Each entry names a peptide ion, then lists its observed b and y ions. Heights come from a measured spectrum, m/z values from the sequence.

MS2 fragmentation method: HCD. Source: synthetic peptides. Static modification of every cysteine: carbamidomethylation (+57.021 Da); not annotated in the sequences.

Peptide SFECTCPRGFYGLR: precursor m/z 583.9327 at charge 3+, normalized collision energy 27
175.1190 = 2 <y1>
235.1077 = 17 <b2>
364.1503 = 3 <b3>
483.2694 = 11 <y8 2+>
563.2847 = 9 <y9 2+>
613.8086 = 18 <y10 2+>
693.8239 = 45 <y11 2+>
758.3452 = 100 <y12 2+>
831.8794 = 2 <y13 2+>

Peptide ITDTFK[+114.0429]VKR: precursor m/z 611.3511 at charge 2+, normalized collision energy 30
175.1190 = 22 <y1>
215.1390 = 18 <b2>
303.2139 = 12 <y2>
330.1660 = 4 <b3>
396.2480 = 5 <y5 2+>
402.2823 = 11 <y3>
431.2137 = 4 <b4>
446.7718 = 34 <y6 2+>
504.2853 = 40 <y7 2+>
554.8091 = 100 <y8 2+>
644.4202 = 24 <y4>
791.4886 = 24 <y5>
820.4199 = 3 <b6>
892.5363 = 24 <y6>
919.4883 = 6 <b7>
1007.5632 = 73 <y7>
1108.6110 = 33 <y8>

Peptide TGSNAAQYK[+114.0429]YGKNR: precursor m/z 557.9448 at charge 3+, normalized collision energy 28
159.0764 = 28 <b2>
175.1190 = 4 <y1>
246.1084 = 11 <b3>
431.1885 = 4 <b5>
440.2434 = 4 <y6 2+>
474.2783 = 7 <y4>
518.2463 = 10 <b9 2+>
521.7751 = 10 <y7 2+>
585.8044 = 20 <y8 2+>
621.3229 = 90 <y9 2+>
637.3416 = 14 <y5>
656.8415 = 62 <y10 2+>
713.8629 = 62 <y11 2+>
749.3577 = 10 <b13 2+>
757.3790 = 100 <y12 2+>
785.8896 = 76 <y13 2+>
879.4796 = 5 <y6>

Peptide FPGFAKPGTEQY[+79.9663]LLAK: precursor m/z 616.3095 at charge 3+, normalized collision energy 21
147.1128 = 4 <y1>
245.1284 = 20 <b2>
302.1499 = 4 <b3>
449.2183 = 4 <b4>
516.7611 = 4 <b10 2+>
600.2890 = 8 <y10 2+>
648.3504 = 2 <b6>
664.3365 = 4 <y11 2+>
699.8550 = 18 <y12 2+>
758.8472 = 2 <b13 2+>
773.3893 = 10 <y13 2+>
801.9000 = 100 <y14 2+>
815.3893 = 6 <b14 2+>
850.4264 = 22 <y15 2+>
850.9078 = 16 <b15 2+>
1199.5708 = 2 <y10>

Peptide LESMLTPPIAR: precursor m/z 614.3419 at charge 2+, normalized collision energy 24
175.1190 = 2 <y1>
243.1339 = 39 <b2>
246.1561 = 3 <y2>
277.1765 = 3 <y5 2+>
330.1660 = 19 <b3>
456.2929 = 2 <y4>
461.2065 = 12 <b4>
493.2786 = 3 <y9 2+>
553.3456 = 100 <y5>
557.7999 = 1 <y10 2+>
574.2905 = 10 <b5>
654.3933 = 77 <y6>
675.3382 = 12 <b6>
767.4774 = 39 <y7>
898.5179 = 13 <y8>
982.5278 = 1 <b9>
985.5499 = 50 <y9>
1114.5925 = 2 <y10>

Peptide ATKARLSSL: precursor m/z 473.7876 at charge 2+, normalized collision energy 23
132.1019 = 7 <y1>
173.0921 = 21 <b2>
219.1339 = 14 <y2>
301.1870 = 2 <b3>
306.1660 = 3 <y3>
321.2083 = 2 <b6 2+>
364.7243 = 15 <b7 2+>
372.2242 = 4 <b4>
387.7452 = 100 <y7 2+>
408.2403 = 28 <b8 2+>
438.2691 = 55 <y8 2+>
528.3253 = 4 <b5>
575.3511 = 11 <y5>
646.3882 = 66 <y6>
728.4413 = 12 <b7>
774.4832 = 53 <y7>
815.4734 = 7 <b8>
875.5309 = 2 <y8>

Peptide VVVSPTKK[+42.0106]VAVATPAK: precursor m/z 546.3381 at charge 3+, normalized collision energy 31
147.1128 = 8 <y1>
199.1441 = 66 <b2>
218.1499 = 4 <y2>
298.2125 = 9 <b3>
315.2027 = 52 <y3>
385.2445 = 3 <b4>
416.2504 = 14 <y4>
441.2764 = 8 <b8 2+>
487.2875 = 19 <y5>
490.8106 = 2 <b9 2+>
526.3292 = 1 <b10 2+>
527.8346 = 9 <y10 2+>
578.3585 = 8 <y11 2+>
583.3450 = 4 <b6>
586.3559 = 22 <y6>
626.8848 = 100 <y12 2+>
657.3930 = 41 <y7>
661.9058 = 3 <b13 2+>
670.4008 = 76 <y13 2+>
711.4399 = 6 <b7>
719.9351 = 99 <y14 2+>
756.4614 = 16 <y8>
769.4692 = 17 <y15 2+>
881.5455 = 12 <b8>
926.5670 = 16 <y9>
980.6139 = 3 <b9>
1051.6510 = 4 <b10>
1054.6619 = 5 <y10>
1155.7096 = 4 <y11>
1252.7623 = 4 <y12>

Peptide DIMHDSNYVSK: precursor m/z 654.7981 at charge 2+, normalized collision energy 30
147.1128 = 22 <y1>
229.1183 = 43 <b2>
234.1448 = 85 <y2>
333.2133 = 15 <y3>
360.1588 = 2 <b3>
407.1634 = 2 <b7 2+>
475.2223 = 100 <y8 2+>
488.6951 = 5 <b8 2+>
496.2766 = 5 <y4>
497.2177 = 16 <b4>
540.7426 = 93 <y9 2+>
581.7453 = 3 <b10 2+>
597.2846 = 13 <y10 2+>
610.3195 = 4 <y5>
612.2446 = 17 <b5>
697.3515 = 23 <y6>
699.2767 = 7 <b6>
812.3785 = 61 <y7>
813.3196 = 34 <b7>
949.4374 = 63 <y8>
976.3829 = 54 <b8>
1075.4513 = 26 <b9>
1080.4779 = 28 <y9>
1162.4834 = 6 <b10>

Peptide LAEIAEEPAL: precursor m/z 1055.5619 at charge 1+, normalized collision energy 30
132.1019 = 1 <y1>
185.1284 = 27 <b2>
203.1390 = 16 <y2>
300.1918 = 58 <y3>
314.1711 = 100 <b3>
427.2551 = 20 <b4>
429.2344 = 6 <y4>
498.2922 = 14 <b5>
627.3348 = 19 <b6>
756.3774 = 8 <b7>

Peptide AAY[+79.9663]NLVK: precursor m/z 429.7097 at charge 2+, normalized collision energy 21
143.0815 = 32 <b2>
147.1128 = 35 <y1>
246.1812 = 11 <y2>
359.2653 = 3 <y3>
386.1112 = 7 <b3>
394.1911 = 40 <y6 2+>
473.3082 = 8 <y4>
500.1541 = 6 <b4>
613.2382 = 25 <b5>
712.3066 = 10 <b6>
716.3379 = 100 <y5>
787.3750 = 43 <y6>

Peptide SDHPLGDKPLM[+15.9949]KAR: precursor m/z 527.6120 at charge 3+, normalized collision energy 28
175.1190 = 1 <y1>
340.1252 = 33 <b3>
366.2153 = 14 <y6 2+>
430.2628 = 16 <y7 2+>
516.2869 = 9 <y9 2+>
521.2864 = 3 <y4>
530.7747 = 1 <b10 2+>
550.2620 = 2 <b5>
572.8290 = 7 <y10 2+>
621.3553 = 100 <y11 2+>
634.3705 = 2 <y5>
689.8848 = 2 <y12 2+>
722.3104 = 8 <b7>
731.4233 = 7 <y6>
850.4053 = 3 <b8>
859.5182 = 1 <y7>

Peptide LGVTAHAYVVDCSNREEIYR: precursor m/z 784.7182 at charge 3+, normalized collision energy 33
171.1128 = 4 <b2>
175.1190 = 20 <y1>
451.2664 = 6 <y3>
579.3250 = 15 <b6>
580.3090 = 4 <y4>
613.7828 = 68 <y9 2+>
650.3621 = 10 <b7>
671.2962 = 23 <y10 2+>
720.8304 = 10 <y11 2+>
770.3646 = 26 <y12 2+>
851.8963 = 58 <y13 2+>
887.4149 = 100 <y14 2+>
955.9443 = 71 <y15 2+>
991.4629 = 39 <y16 2+>
1041.9867 = 28 <y17 2+>

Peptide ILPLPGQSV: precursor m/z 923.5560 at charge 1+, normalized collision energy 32
227.1754 = 9 <b2>
324.2282 = 11 <b3>
333.1768 = 4 <y3>
390.1983 = 2 <y4>
437.3122 = 1 <b4>
487.2511 = 100 <y5>
600.3351 = 4 <y6>
697.3879 = 12 <y7>
810.4720 = 2 <y8>

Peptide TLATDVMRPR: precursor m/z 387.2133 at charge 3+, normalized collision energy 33
175.1190 = 13 <y1>
215.1390 = 10 <b2>
272.1717 = 10 <y2>
280.1603 = 3 <y4 2+>
329.6945 = 37 <y5 2+>
387.2080 = 10 <y6 2+>
428.2728 = 2 <y3>
437.7318 = 21 <y7 2+>
473.2504 = 100 <y8 2+>
529.7924 = 14 <y9 2+>
559.3133 = 4 <y4>
658.3817 = 3 <y5>
773.4087 = 3 <y6>
874.4564 = 1 <y7>